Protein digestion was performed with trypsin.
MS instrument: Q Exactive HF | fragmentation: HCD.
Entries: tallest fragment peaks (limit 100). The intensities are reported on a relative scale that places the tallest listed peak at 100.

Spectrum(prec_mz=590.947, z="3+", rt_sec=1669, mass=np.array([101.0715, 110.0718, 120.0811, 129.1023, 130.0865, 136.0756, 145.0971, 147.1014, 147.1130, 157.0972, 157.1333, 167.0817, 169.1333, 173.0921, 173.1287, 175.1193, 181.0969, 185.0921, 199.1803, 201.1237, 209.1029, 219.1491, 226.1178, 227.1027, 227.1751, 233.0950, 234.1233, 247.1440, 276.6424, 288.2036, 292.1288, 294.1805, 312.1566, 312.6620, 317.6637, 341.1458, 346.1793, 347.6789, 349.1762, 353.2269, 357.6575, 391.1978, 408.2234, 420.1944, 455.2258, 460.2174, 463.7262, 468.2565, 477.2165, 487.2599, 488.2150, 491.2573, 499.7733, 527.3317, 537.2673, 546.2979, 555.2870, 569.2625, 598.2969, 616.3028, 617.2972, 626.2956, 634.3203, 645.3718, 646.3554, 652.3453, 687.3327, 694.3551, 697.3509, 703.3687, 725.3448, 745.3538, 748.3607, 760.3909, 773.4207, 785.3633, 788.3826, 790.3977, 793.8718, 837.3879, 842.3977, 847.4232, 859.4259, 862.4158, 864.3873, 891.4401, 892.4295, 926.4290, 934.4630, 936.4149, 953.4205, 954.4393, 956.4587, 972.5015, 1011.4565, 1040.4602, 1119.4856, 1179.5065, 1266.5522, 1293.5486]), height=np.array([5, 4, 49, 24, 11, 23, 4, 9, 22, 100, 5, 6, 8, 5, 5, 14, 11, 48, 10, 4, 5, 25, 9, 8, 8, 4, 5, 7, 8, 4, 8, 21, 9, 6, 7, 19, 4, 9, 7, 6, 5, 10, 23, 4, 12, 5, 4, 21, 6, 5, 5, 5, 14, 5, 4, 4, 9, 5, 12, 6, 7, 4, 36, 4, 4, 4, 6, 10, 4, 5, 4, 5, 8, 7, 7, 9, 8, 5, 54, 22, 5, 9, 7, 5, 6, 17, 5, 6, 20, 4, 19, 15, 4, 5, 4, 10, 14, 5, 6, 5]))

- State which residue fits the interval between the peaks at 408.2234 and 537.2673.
  Measured gap 129.0439 versus residue mass 129.0426: a match to glutamate (E).

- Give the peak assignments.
  147.1130 -> y1 +K, 294.1805 -> y2 +F, 408.2234 -> y3 +N, 537.2673 -> y4 +E, 634.3203 -> y5 +P, 317.6637 -> y5^2+, 748.3607 -> y6 +N, 862.4158 -> y7 +N, 1119.4856 -> y9 +PC[Carbamidomethyl], 745.3538 -> y12^2+ +VRD, 793.8718 -> y13^2+ +P, 837.3879 -> y14^2+ +S, 185.0921 -> b2 +PS, 652.3453 -> b6, 569.2625 -> b10^2+, 129.1023 -> y1-H2O, 130.0865 -> y1-NH3, 391.1978 -> y3-NH3, 616.3028 -> y5-H2O, 617.2972 -> y5-NH3, 785.3633 -> y13-NH3^2+, 167.0817 -> b2-H2O, 157.0972 -> a2, 227.1027 -> internal PE, 341.1458 -> internal NPE, 353.2269 -> internal PVR, 468.2565 -> internal PVRD, 488.2150 -> internal PENF, 725.3448 -> internal PVRDPC[Carbamidomethyl], 120.0811 -> Imm-F

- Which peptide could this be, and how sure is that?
  1) PSPVRDPC[Carbamidomethyl]NNPENFK [very strong]

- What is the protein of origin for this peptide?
  EF-hand domain-containing protein (CHLRE_10g466650v5, A8I1S7), residues 61 to 75.